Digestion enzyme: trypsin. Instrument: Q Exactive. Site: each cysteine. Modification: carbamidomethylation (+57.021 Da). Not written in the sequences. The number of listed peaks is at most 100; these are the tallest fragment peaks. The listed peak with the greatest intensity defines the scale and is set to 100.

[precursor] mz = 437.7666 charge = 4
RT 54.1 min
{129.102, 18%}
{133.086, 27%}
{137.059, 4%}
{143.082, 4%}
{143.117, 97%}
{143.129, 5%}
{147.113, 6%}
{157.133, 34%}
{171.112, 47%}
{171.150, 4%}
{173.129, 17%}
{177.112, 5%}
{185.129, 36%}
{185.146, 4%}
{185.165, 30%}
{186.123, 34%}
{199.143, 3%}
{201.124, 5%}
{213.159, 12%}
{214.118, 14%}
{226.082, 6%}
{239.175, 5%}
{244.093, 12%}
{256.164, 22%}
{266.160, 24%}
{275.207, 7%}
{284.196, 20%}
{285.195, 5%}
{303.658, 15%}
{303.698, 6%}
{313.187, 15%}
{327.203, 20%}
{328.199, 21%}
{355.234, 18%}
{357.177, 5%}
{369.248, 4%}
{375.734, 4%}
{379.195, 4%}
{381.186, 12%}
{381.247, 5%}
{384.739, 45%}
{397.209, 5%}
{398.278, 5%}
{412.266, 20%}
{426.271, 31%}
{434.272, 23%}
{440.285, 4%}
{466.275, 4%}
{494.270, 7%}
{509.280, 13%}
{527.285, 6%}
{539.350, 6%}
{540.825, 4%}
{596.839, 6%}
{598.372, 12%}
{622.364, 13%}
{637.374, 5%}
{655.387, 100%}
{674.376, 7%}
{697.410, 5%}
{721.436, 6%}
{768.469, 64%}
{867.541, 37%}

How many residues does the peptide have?
It contains 17 residues.

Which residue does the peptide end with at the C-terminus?
Lysine [K].

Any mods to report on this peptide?
No, none.

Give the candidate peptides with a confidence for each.
AVLAALENVVLGSVHKK [almost certain, 99%]

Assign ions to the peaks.
129.102 = y(1)-H2O+; 143.082 = internal AA; 143.117 = a(2)+; 147.113 = y(1)+; 157.133 = internal LA-CO; 171.112 = b(2)+; 171.150 = internal VV-CO; 185.129 = internal LA; 185.165 = internal VL-CO; 186.123 = internal NV-CO; 199.143 = internal VV; 213.159 = internal VL; 214.118 = internal NV; 226.082 = internal EN-H2O; 244.093 = internal EN; 256.164 = internal LAA; 266.160 = internal HK; 275.207 = y(2)+; 284.196 = b(3)+; 313.187 = internal NVV; 328.199 = y(6)++; 355.234 = b(4)+; 357.177 = internal LEN; 369.248 = internal LAAL; 375.734 = y(7)-H2O++; 381.186 = internal GSVH; 384.739 = y(7)++; 398.278 = a(5)+; 412.266 = y(3)+; 426.271 = b(5)+; 434.272 = y(8)++; 539.350 = b(6)+; 540.825 = y(10)++; 596.839 = y(11)-NH3++; 598.372 = y(5)+; 637.374 = y(6)-H2O+; 655.387 = y(6)+; 697.410 = y(13)++; 768.469 = y(7)+; 867.541 = y(8)+

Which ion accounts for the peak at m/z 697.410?
The m/z 697.410 peak is y(13)++, meaning the last 13 residues (ALENVVLGSVHKK), charge 2+.

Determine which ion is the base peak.
The annotation at m/z 655.387 is y(6)+, which stands for the last 6 residues (GSVHKK), charge 1+.

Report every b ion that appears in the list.
b2, b3, b4, b5 and b6.